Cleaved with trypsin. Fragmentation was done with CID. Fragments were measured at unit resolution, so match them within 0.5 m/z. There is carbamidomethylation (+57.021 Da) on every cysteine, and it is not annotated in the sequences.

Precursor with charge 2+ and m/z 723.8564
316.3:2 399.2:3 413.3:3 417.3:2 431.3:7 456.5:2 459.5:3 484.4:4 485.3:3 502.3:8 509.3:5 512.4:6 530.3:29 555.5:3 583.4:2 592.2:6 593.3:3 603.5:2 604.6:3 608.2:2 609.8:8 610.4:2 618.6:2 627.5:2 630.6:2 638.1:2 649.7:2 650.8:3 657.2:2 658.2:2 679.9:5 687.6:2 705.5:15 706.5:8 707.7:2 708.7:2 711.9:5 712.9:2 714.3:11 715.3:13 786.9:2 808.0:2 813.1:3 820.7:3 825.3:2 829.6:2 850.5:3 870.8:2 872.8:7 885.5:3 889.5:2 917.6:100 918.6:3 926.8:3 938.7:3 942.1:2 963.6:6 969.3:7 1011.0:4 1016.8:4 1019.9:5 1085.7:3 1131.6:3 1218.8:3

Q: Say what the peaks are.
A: 316.3 b3 | 413.3 b4-H2O | 431.3 b4 | 502.3 a5 | 509.3 y4 | 512.4 b5-H2O | 530.3 b5 | 627.5 b6 | 705.5 y6 | 706.5 y6 iso1 | 715.3 prec-H2O^2 | 917.6 y8 | 918.6 y8 iso1 | 938.7 b9 | 1016.8 y9 | 1085.7 b10 | 1131.6 y10 | 1218.8 y11

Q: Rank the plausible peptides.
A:
  DLSDVPDPVFSQK | firm, 99%

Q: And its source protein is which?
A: Phosphotransferase enzyme IIA component PtsA (ptsA, P50829), residues 30 to 42.

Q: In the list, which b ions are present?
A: b3, b4, b5, b6, b9 and b10.

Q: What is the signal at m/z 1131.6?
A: The ion at m/z 1131.6 is y10, corresponding to the last 10 residues (DVPDPVFSQK), charge 1+.

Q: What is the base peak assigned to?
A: m/z 917.6 = y8; the last 8 residues (PDPVFSQK), charge 1+.